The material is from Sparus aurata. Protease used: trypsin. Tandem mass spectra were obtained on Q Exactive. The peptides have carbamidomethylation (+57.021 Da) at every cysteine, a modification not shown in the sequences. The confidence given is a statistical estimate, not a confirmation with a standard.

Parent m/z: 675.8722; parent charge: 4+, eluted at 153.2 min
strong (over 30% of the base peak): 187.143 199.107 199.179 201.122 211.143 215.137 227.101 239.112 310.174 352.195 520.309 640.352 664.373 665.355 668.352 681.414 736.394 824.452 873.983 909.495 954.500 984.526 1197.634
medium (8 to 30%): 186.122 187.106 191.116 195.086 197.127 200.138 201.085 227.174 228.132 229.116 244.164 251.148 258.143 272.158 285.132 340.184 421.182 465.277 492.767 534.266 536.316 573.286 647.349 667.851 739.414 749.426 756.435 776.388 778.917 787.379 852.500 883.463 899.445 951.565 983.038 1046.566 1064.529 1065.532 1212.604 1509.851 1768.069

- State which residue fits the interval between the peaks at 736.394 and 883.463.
  The spacing comes out at 147.069. That corresponds to phenylalanine (F), residue mass 147.068.

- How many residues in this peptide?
  Residue count: 24.

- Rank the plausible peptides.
  THLLAEAFAVSLLHNVPMVHPLYK, 0.99

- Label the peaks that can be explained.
  310.174: y2+, 520.309: y4+, 756.435: y6+, 984.526: y8+, 492.767: y8++, 1197.634: y10+, 667.851: y11++, 824.452: y14++, 873.983: y15++, 909.495: y16++, 983.038: y17++, 239.112: b2+, 352.195: b3+, 465.277: b4+, 536.316: b5+, 665.355: b6+, 736.394: b7+, 883.463: b8+, 954.500: b9+, 739.414: y6-NH3+, 647.349: b6-H2O+, 187.106: int(VS), 197.127: int(VP), 199.179: int(LL-CO), 201.085: int(AE), 201.122: int(SL), 211.143: int(PL), 227.174: int(LL), 251.148: int(HL), 258.143: int(AVS), 668.352: y11++ isotope

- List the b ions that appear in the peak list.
  b2, b3, b4, b5, b6, b7, b8 and b9.

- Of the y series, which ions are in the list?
  y2, y4, y6, y8, y10, y11, y14, y15, y16 and y17.